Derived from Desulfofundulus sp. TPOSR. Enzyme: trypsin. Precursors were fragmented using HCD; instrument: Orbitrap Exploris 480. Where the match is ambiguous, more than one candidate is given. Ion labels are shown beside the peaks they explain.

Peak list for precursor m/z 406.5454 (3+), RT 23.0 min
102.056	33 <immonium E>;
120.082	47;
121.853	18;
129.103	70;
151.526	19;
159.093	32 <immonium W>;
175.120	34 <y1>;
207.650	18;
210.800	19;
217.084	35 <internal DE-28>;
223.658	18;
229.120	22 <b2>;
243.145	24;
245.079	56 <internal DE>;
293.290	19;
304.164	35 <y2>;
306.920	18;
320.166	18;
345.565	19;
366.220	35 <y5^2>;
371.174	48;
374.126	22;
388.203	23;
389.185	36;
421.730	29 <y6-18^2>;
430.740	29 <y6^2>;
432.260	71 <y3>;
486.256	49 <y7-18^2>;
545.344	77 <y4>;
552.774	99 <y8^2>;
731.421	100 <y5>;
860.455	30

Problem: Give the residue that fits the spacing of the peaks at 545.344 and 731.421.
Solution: Observed difference: 186.077. Matching residue: tryptophan (W). Residue mass: 186.079.

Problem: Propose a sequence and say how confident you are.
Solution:
1. LDEEWLKER, 0.99

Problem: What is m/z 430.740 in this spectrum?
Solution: m/z 430.740, ion y6^2, the last 6 residues (EWLKER), charge 2+.

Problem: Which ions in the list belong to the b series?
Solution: b2.